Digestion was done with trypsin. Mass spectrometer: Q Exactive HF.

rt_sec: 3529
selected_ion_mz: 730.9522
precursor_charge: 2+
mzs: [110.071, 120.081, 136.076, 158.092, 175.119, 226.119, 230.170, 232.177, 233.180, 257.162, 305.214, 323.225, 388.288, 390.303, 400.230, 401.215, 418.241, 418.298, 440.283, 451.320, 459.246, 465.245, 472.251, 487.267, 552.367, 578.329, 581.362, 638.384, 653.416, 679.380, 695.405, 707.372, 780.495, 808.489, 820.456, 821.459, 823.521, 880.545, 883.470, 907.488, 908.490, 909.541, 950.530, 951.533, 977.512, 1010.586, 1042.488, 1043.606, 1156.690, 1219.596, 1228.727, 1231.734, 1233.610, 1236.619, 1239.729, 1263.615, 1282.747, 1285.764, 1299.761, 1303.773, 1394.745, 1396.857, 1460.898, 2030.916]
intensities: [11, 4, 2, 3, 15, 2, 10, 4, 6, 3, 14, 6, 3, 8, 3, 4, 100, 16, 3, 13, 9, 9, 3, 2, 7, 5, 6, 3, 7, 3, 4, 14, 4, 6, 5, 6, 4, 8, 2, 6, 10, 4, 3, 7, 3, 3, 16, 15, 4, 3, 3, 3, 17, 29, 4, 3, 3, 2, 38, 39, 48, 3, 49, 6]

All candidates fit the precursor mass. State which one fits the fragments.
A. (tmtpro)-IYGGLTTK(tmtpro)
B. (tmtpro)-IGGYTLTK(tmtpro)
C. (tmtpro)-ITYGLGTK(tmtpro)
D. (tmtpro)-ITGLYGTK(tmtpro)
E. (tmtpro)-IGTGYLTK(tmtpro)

Result: A, (tmtpro)-IYGGLTTK(tmtpro). Matching the b and y ions to the spectrum gives 13 for A, 7 for B, 6 for C, 6 for D and 6 for E.

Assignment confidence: 99%
What each peak is: y1 (451.320) | y2 (552.367) | y3 (653.416) | y5 (823.521) | y6 (880.545) | y7 (1043.606) | b1 (418.298) | b2 (581.362) | b3 (638.384) | b4 (695.405) | b5 (808.489) | b6 (909.541) | b7 (1010.586) | a1 (390.303) | a5 (780.495) | precursor (1460.898) | Y immonium (136.076) | cleaved tag (305.214)